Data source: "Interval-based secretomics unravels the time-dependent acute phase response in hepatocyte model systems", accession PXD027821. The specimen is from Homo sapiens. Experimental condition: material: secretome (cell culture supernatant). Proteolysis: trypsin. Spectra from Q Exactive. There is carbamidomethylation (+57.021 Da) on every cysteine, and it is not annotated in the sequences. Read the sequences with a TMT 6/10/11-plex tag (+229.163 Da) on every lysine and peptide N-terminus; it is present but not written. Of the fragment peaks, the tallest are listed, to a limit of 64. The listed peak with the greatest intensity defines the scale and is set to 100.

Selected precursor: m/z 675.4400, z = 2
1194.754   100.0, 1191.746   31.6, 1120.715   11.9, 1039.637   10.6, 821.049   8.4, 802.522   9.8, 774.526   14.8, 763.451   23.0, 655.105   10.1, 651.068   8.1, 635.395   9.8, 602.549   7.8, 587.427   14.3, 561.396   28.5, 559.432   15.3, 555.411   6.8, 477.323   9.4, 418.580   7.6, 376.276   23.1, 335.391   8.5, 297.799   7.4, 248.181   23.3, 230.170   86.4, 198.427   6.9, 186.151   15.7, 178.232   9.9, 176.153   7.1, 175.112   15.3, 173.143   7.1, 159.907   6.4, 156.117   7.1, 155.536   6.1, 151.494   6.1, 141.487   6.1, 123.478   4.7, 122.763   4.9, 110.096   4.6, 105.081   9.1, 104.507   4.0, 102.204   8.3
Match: KGASATK (95%)
Modified residues: only the fixed ones
Molecular formula: C51[13C]12H111N12[15N]3O16
Backbone bonds with an ion: 5 of 6
Protein match: Ankycorbin (RAI14, Q9P0K7)
Position in protein: 42-48
Precursor neutral mass: 1348.865 Da
Assigned peaks:
m/z 376.276: y1+ +K
m/z 477.323: y2+ +T
m/z 635.395: y4+ +SA
m/z 763.451: y6+ +GA
m/z 587.427: b1+ +K
m/z 802.522: b4+ +GAS
m/z 559.432: a1+
m/z 774.526: a4+
m/z 230.170: intact tag